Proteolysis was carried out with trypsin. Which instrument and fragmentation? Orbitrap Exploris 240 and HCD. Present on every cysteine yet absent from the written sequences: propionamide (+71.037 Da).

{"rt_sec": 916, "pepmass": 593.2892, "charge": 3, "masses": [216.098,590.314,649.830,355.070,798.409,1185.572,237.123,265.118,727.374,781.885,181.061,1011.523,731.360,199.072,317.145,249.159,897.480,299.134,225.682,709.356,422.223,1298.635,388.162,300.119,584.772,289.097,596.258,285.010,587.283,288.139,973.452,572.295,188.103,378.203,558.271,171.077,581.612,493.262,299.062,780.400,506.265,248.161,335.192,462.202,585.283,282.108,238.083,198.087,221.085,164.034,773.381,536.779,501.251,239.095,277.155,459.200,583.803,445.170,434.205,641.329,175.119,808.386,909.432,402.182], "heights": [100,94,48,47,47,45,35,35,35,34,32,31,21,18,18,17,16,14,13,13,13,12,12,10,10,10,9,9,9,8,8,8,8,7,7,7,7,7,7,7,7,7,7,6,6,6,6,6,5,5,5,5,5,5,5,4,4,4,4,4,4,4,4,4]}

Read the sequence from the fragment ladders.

Precursor m/z = 593.2892, charge = 3+, neutral mass = 1776.846 Da.

y-ion series, C-terminus onward, starting at 19.018 (water plus a proton):
y2 248.161: +229.143 = a gap consistent with K + T
y3 335.192: +87.031 = S
y4 422.223: +87.031 = S
y5 493.262: +71.039 = A
y6 590.314: +97.052 = P
y7 727.374: +137.060 = H
y8 798.409: +71.035 = A
y9 897.480: +99.071 = V
y10 1011.523: +114.043 = N
y11 1185.572: +174.049 = C(+71.04)
Interval from the last y ion to the full peptide (MH+): 592.28 = a gap (residues unknown)

Reading from the N-terminal end, the b series starts at a proton (1.007):
b2 216.098: +215.091 = a gap consistent with N + T, or Q + S
b3 317.145: +101.047 = T

Joining the ladders at b 317.145 and y 1185.572: 276.14 = a gap consistent with L/I + Y

That gives (215.091 Da)T(276.14 Da)CNVAHPASS(229.143 Da); these steps do not settle the rest.

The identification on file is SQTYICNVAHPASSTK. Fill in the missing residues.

SQ weighs 215.091, for the gap of 215.091.
YI weighs 276.147, for the gap of 276.14.
TK weighs 229.143, for the gap of 229.143.
Its calculated mass is 1776.846 Da, and the precursor gives 1776.846.

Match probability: 99%
Fragment matches: a2 at 188.103, b2-H2O at 198.087, b2-NH3 at 199.072, b2 at 216.098, internal TY-CO at 237.123, y2 at 248.161, internal YI-CO at 249.159, internal TY at 265.118, internal YI at 277.155, internal IC at 288.139, internal CN at 289.097, b3-H2O at 299.134, b3-NH3 at 300.119, b3 at 317.145, y3 at 335.192, internal TYI at 378.203, internal ICN at 402.182, y4 at 422.223, internal CNVA at 459.200, b4-H2O at 462.202, y5 at 493.262, internal ICNV at 501.251, y10^2 at 506.265, y11-NH3^2 at 584.772, parent-H2O^3 at 587.283, y6 at 590.314, y12^2 at 649.830, y7-H2O at 709.356, y7 at 727.374, y13^2 at 731.360, y8-H2O at 780.400, y14^2 at 781.885, y8 at 798.409, y9 at 897.480, y10 at 1011.523, y11 at 1185.572